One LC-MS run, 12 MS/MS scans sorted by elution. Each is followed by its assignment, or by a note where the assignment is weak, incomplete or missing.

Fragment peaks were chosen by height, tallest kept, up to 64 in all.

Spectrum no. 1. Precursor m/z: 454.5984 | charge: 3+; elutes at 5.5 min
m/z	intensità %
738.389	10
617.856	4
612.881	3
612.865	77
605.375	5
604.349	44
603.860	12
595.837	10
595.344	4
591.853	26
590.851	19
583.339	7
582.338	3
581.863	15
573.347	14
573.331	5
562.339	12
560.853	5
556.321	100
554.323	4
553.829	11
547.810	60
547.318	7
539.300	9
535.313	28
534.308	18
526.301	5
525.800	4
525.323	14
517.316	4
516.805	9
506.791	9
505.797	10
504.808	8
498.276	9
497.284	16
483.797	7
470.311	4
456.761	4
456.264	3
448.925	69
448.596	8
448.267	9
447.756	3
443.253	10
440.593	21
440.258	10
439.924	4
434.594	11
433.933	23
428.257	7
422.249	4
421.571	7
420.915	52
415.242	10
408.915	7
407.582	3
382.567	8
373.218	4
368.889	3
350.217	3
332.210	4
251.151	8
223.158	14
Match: HIVTRPRERPT
Chance of being right: 99%
Taxon: Mus musculus | Precursor neutral mass: 1360.773 Da
Marked peaks: 556.321 = y9++, 612.865 = y10++, 448.925 = precursor-NH3+++, 547.810 = y9-NH3++, 604.349 = y10-NH3++, 223.158 = a2, 603.860 = y10-H2O++, 738.389 = y6-NH3, 506.791 = y8++, 498.276 = y8-NH3++, 448.596 = precursor-H2O+++, 251.151 = b2, 408.915 = y10+++, 547.318 = y9-H2O++, 573.331 = b9++, 373.218 = y3, 332.210 = b3-H2O, 422.249 = b7-NH3++, 456.761 = y7++ isotope, 470.311 = internal IVTR, 456.264 = y7++, 350.217 = b3, 447.756 = y7-NH3++

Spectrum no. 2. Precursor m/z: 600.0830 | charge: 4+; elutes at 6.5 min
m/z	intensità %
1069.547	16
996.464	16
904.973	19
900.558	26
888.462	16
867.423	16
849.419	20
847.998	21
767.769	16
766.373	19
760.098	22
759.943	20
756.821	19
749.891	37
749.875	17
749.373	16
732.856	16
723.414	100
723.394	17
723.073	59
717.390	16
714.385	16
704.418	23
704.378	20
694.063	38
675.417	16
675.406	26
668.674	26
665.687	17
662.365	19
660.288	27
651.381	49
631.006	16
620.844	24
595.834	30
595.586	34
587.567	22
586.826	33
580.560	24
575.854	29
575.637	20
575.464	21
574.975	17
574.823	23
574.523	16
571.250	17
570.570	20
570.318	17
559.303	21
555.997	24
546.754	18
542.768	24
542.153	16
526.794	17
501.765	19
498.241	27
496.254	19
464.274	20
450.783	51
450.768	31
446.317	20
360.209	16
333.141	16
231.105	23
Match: TESEKSAKEKELHPKTQSVLK
Chance of being right: 90%
Taxon: Mus musculus | Precursor neutral mass: 2396.303 Da
Marked peaks: 723.414 = y19+++ isotope, 723.073 = y19+++, 450.783 = y8++, 694.063 = y18+++, 595.586 = precursor-H2O++++, 595.834 = precursor-NH3++++, 575.854 = y10++, 675.406 = y6, 900.558 = y8, 704.418 = y12++, 759.943 = y13-H2O++, 574.975 = b15+++, 749.875 = b13++ isotope, 749.373 = b13++, 1069.547 = b19++

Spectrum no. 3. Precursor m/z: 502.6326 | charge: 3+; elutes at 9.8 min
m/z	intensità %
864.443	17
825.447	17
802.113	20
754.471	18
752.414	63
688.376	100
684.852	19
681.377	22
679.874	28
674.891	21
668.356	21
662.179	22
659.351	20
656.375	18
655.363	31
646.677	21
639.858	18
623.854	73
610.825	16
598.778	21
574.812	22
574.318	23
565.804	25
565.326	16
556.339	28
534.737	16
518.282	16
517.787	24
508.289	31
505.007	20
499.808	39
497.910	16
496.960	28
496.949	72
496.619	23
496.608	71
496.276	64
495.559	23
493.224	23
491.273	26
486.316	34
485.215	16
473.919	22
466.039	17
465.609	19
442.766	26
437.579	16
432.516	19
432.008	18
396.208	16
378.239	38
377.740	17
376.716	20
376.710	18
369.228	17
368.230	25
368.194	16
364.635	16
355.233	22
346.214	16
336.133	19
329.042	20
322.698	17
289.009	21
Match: KVRKNQPFLGYR
Chance of being right: 90%
Taxon: Mus musculus | Precursor neutral mass: 1504.876 Da
Marked peaks: 496.949 = precursor-NH3+++, 752.414 = y6, 499.808 = b8++, 655.363 = y5, 508.289 = y4, 556.339 = b9++, 491.273 = y4-NH3, 496.619 = precursor-H2O+++, 376.710 = y6++, 639.858 = y10++, 754.471 = b6, 369.228 = b6-NH3++, 377.740 = b6++, 368.194 = y6-NH3++

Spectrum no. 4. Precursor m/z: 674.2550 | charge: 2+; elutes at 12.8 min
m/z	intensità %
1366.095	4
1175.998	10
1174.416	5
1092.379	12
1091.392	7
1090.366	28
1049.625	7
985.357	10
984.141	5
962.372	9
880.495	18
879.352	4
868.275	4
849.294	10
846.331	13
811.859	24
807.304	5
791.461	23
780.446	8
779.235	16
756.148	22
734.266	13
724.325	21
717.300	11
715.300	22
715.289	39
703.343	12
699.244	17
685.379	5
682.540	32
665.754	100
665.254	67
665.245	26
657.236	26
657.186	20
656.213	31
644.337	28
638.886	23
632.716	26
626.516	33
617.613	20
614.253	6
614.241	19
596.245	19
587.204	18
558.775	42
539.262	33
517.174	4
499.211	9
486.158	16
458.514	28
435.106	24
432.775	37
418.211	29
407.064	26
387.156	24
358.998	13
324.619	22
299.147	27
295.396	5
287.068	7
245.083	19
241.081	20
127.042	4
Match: QEEDMTDDLDH
Chance of being right: 90%
Taxon: Mus musculus | Precursor neutral mass: 1346.495 Da
Marked peaks: 715.289 = y6, 665.245 = precursor-H2O++, 241.081 = b2-NH3, 614.241 = y5, 846.331 = y7, 734.266 = b6, 849.294 = b7, 499.211 = y4, 1174.416 = b10-H2O

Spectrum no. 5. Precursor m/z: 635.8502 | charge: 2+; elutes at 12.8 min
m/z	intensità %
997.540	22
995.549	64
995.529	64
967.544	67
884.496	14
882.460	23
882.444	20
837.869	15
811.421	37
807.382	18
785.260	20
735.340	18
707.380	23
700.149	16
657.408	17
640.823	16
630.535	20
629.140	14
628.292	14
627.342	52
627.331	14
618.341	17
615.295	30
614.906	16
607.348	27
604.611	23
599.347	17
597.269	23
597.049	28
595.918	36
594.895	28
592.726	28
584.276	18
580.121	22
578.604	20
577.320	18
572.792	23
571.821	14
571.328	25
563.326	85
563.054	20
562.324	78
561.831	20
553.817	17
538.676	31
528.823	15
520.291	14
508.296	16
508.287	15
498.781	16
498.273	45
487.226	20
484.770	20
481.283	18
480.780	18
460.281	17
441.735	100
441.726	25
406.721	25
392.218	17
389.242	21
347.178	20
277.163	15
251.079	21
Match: RLEHQFALKE
Chance of being right: 98%
Taxon: Mus musculus | Precursor neutral mass: 1269.686 Da
Marked peaks: 441.735 = b7++, 562.324 = b9++, 995.549 = b8, 498.273 = b8++, 811.421 = b6, 607.348 = y5, 882.460 = b7, 389.242 = y3, 553.817 = b9-NH3++, 460.281 = y4, 627.331 = precursor-NH3++

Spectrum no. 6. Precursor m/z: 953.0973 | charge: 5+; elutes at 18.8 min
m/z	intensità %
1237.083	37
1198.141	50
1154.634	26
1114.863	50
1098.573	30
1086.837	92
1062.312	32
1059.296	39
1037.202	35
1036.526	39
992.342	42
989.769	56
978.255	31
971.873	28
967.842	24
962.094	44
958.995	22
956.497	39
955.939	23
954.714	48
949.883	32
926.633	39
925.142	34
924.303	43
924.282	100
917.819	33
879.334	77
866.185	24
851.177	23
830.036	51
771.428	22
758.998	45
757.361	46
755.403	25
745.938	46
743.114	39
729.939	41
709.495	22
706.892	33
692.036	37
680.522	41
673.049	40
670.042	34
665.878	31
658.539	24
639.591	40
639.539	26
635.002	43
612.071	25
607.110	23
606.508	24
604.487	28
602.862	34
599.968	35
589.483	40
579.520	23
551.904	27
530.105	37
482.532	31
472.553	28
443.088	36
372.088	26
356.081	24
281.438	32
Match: no peptide assigned
Precursor neutral mass: 4760.450 Da

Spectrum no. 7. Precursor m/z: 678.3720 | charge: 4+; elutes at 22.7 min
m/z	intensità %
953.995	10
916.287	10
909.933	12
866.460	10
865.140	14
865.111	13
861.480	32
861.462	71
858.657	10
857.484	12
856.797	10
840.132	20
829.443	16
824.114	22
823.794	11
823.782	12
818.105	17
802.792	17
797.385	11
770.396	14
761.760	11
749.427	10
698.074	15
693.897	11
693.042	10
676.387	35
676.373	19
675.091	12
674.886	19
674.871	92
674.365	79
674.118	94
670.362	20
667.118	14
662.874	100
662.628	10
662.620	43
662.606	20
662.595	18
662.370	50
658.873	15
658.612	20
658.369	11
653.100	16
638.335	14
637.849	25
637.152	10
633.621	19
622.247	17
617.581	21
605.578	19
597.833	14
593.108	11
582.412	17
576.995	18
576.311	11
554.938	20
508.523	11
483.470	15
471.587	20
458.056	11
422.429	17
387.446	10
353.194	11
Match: KNWQNVRALYIKSTM(+15.99)GKPQRLY
Chance of being right: 90%
Taxon: Mus musculus | Precursor neutral mass: 2709.459 Da
Marked peaks: 662.874 = precursor-CH4SO++++ 2nd isotope, 674.118 = precursor-NH3++++, 674.365 = precursor-NH3++++ isotope, 861.462 = y21+++, 662.370 = precursor-CH4SO++++, 662.620 = precursor-CH4SO++++ isotope, 861.480 = y7, 676.373 = y5, 770.396 = b6, 857.484 = y14++, 693.897 = b11++, 953.995 = b16++, 749.427 = b12-NH3++

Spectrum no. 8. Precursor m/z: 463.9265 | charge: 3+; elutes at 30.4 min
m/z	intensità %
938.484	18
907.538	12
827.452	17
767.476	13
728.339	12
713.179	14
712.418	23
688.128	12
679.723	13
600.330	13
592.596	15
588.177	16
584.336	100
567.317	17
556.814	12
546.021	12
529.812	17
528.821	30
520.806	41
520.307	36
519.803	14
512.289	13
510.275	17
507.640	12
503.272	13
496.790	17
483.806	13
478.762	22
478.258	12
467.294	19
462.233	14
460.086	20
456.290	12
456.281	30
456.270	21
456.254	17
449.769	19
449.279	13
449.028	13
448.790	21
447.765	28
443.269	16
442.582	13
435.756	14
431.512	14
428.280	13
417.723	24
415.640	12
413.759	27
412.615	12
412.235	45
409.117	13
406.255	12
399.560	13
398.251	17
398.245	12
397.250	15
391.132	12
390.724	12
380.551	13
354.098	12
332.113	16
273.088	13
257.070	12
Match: RWIQKVIDQFG
Chance of being right: 70%
Precursor neutral mass: 1388.758 Da
Marked peaks: 584.336 = b4, 520.806 = b8++ isotope, 520.307 = b8++, 712.418 = b5, 456.270 = b3, 397.250 = b6-H2O++, 428.280 = a3, 907.538 = b7-NH3, 406.255 = b6++

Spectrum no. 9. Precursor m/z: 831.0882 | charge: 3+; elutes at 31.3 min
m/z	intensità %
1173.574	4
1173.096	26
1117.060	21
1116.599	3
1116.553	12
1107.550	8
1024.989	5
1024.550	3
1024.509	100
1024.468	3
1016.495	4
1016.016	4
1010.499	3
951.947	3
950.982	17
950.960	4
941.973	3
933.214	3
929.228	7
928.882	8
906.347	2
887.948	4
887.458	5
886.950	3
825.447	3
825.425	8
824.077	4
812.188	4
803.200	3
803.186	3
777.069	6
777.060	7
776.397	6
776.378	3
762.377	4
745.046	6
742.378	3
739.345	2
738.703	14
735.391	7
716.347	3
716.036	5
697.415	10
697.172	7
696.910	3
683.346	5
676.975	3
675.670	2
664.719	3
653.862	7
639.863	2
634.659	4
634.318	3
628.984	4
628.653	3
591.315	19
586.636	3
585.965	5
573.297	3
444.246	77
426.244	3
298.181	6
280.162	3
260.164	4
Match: TTRKTPQGPPEIYSDTQFPSLQ
Chance of being right: 90%
Taxon: Mus musculus | Precursor neutral mass: 2490.243 Da
Marked peaks: 1024.509 = b18++, 444.246 = y4, 1173.096 = b21++, 1117.060 = b20++ isotope, 591.315 = y5, 950.982 = b17++, 1116.553 = b20++, 1107.550 = b20-H2O++, 735.391 = b13++, 653.862 = b12++, 887.458 = b16++ isotope, 260.164 = y2, 886.950 = b16++, 941.973 = b17-H2O++

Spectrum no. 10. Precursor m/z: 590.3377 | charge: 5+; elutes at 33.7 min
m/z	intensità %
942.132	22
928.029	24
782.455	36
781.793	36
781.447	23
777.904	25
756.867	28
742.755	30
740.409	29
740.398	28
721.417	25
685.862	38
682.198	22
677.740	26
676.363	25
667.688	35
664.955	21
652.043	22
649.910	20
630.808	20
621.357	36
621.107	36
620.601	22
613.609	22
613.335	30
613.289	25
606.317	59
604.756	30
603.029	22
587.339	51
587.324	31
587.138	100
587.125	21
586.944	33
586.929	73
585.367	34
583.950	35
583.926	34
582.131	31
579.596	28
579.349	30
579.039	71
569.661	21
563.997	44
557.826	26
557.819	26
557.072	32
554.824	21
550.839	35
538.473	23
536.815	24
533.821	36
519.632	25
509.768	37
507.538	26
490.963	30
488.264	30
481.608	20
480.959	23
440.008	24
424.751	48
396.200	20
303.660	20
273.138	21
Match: (+42.01)-ATRRALHFVFKVKNRFQTVHFFR
Chance of being right: 60%
Precursor neutral mass: 2946.652 Da
Marked peaks: 586.929 = precursor-NH3^5, 606.317 = y4, 424.751 = b7++, 621.357 = b10++, 587.324 = precursor-NH3^5 2nd isotope, 740.398 = y11++, 676.363 = y10++, 781.447 = b19+++, 587.125 = precursor-NH3^5 isotope, 569.661 = y13+++, 303.660 = y4++

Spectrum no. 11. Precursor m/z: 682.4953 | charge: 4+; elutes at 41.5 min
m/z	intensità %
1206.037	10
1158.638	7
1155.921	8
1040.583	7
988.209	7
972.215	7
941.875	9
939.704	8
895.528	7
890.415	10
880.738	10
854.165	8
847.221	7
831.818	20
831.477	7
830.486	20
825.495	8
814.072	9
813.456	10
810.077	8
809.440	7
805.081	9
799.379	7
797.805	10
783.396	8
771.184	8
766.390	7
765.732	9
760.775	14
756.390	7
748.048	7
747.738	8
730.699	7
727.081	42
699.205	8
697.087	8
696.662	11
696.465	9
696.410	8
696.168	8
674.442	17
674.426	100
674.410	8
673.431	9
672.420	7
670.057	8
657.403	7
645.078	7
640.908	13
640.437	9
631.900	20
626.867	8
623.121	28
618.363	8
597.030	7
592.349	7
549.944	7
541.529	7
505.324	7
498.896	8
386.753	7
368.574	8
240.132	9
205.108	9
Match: not identified
Precursor neutral mass: 2725.952 Da

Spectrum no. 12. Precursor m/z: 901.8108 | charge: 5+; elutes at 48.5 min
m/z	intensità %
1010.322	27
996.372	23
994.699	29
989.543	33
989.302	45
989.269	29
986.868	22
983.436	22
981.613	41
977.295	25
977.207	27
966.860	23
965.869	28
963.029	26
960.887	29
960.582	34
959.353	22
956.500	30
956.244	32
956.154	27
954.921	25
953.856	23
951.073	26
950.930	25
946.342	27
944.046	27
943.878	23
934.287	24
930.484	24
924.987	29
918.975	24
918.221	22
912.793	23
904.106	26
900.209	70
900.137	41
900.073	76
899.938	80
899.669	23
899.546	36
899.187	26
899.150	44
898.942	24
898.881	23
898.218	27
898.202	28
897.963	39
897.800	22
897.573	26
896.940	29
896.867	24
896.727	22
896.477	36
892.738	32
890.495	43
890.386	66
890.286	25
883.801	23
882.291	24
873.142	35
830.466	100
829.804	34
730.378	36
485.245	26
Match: none found
Precursor neutral mass: 4504.018 Da

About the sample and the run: Organism(s): Mus musculus. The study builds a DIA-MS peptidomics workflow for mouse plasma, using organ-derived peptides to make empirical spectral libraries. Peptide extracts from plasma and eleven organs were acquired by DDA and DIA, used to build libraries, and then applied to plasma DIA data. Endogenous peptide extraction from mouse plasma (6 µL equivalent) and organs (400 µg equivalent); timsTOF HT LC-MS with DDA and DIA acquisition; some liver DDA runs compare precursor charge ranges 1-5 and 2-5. Experimental condition: material: liver; extract: endogenous peptide extract. Protease: none. Acquisition was done on timsTOF HT.